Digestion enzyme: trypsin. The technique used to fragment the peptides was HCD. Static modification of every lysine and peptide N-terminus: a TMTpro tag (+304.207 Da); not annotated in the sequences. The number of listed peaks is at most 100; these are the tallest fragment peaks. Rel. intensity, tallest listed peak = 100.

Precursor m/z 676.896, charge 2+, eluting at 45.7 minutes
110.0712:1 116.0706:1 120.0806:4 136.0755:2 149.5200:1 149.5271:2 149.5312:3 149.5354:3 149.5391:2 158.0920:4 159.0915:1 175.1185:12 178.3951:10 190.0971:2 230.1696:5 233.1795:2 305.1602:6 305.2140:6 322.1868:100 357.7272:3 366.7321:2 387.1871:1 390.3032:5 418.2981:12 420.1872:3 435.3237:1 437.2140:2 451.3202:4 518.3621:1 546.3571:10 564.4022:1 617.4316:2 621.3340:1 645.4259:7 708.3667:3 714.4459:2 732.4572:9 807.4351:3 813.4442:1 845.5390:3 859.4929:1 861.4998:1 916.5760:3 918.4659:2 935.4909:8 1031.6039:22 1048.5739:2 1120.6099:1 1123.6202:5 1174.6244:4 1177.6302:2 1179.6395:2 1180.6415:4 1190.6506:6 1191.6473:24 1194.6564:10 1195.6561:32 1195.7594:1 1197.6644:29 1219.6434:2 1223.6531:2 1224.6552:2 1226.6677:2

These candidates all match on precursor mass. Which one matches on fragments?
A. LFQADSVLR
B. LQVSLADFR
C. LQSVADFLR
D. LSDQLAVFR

LQVSLADFR, choice B. Match counts for b and y ions: 3 for A, 14 for B, 7 for C and 6 for D.

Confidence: 0.99
Peak identities:
- F immonium, 120.0806
- y1-NH3, 158.0920
- y1, 175.1185
- y2-NH3, 305.1602
- cleaved tag, 305.2140
- y2, 322.1868
- int. SLAD, 387.1871
- a1, 390.3032
- b1, 418.2981
- y3-NH3, 420.1872
- y3, 437.2140
- a2, 518.3621
- b2, 546.3571
- a3, 617.4316
- y5, 621.3340
- b3, 645.4259
- y6, 708.3667
- b4-H2O, 714.4459
- b4, 732.4572
- y7, 807.4351
- b5, 845.5390
- b6, 916.5760
- y8-NH3, 918.4659
- y8, 935.4909
- b7, 1031.6039